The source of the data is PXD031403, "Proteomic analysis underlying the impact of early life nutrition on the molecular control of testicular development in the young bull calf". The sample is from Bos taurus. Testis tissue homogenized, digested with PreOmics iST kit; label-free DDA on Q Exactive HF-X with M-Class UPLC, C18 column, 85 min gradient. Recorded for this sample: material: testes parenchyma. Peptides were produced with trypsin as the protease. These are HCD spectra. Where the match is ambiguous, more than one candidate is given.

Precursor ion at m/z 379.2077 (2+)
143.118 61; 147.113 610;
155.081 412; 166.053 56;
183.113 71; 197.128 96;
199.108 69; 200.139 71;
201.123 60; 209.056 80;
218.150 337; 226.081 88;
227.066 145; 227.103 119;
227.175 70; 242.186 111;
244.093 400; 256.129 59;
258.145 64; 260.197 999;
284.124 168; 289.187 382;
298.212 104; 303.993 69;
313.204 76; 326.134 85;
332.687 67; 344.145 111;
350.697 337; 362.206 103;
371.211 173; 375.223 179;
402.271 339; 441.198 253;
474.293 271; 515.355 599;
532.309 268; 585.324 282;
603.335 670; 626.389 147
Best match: GPEVDIK (0.50); alternatively GPEVDLK (0.50)
Neutral mass: 756.401 Da
Annotation (top candidate): 147.113 is y1, 155.081 is b2, 199.108 is internal-PE-CO, 227.103 is internal-PE, 242.186 is y2-H2O, 256.129 is a3, 260.197 is y2, 284.124 is b3, 326.134 is internal-EVD-H2O, 344.145 is internal-EVD, 350.697 is y6++, 375.223 is y3, 441.198 is internal-PEVD, 474.293 is y4, 585.324 is y5-H2O, 603.335 is y5